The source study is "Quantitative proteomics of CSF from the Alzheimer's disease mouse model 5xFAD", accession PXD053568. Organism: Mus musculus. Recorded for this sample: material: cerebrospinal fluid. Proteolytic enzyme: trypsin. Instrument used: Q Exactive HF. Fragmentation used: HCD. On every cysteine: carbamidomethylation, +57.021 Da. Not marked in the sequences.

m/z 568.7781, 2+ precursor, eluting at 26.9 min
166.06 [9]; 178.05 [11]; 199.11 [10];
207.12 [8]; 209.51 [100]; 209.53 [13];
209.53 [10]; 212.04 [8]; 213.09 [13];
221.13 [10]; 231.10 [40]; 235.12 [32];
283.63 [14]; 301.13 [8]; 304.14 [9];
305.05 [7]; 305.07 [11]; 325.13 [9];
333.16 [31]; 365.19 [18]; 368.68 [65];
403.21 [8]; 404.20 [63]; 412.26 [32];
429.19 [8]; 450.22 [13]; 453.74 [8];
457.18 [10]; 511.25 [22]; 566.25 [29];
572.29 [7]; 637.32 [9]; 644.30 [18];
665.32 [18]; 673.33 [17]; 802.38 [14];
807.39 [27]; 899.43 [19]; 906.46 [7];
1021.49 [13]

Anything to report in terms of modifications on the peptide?
Nope.

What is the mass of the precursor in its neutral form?
By the relation M = (m/z − 1.00728) × 2, M is 1135.542 Da.

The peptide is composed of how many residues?
Residue count: 10.

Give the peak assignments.
* 231.10 = y2 +DP
* 301.13 = b2 +HY
* 429.19 = b3 +Q
* 566.25 = b4 +H
* 665.32 = b5 +V
* 333.16 = b5^2+
* 368.68 = b6^2+ +A
* 807.39 = b7 +A
* 404.20 = b7^2+
* 906.46 = b8 +V
* 1021.49 = b9 +D
* 511.25 = b9^2+
* 213.09 = y2-18
* 637.32 = a5
* 365.19 = internal QHV

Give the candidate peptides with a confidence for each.
HYQHVAAVDP (99%)

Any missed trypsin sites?
Missed sites: 0.

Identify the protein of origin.
Amyloid beta precursor like protein 1 (Aplp1, Q03157), residues 434 to 443.

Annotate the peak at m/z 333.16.
What appears at m/z 333.16 is b5^2+, namely the first 5 residues (HYQHV), charge 2+.

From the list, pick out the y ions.
y2.